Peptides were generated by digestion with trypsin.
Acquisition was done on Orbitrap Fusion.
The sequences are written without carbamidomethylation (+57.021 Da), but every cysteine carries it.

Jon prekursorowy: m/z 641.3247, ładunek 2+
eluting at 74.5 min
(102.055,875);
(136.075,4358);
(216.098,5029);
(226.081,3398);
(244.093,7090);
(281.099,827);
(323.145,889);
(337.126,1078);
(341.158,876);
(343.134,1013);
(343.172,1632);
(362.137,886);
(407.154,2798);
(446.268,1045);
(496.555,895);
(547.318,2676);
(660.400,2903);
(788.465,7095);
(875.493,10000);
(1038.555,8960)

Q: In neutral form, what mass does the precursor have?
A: The m/z less the proton mass (1.00728), all multiplied by 2, is 1280.635 Da.

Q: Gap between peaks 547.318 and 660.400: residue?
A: Gap 113.082: leucine or isoleucine (L/I), residue mass 113.084.

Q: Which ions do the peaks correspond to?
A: 446.268 -> y4 | 547.318 -> y5 | 660.400 -> y6 | 788.465 -> y8 | 875.493 -> y9 | 1038.555 -> y10 | 244.093 -> b2 | 407.154 -> b3 | 226.081 -> b2-H2O | 216.098 -> a2 | 102.055 -> imm(E) | 136.075 -> imm(Y)

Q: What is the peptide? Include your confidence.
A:
- NEYSGALTGLTR, 99%

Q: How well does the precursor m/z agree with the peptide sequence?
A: Calculated m/z: 641.3253; error: -1.0 ppm.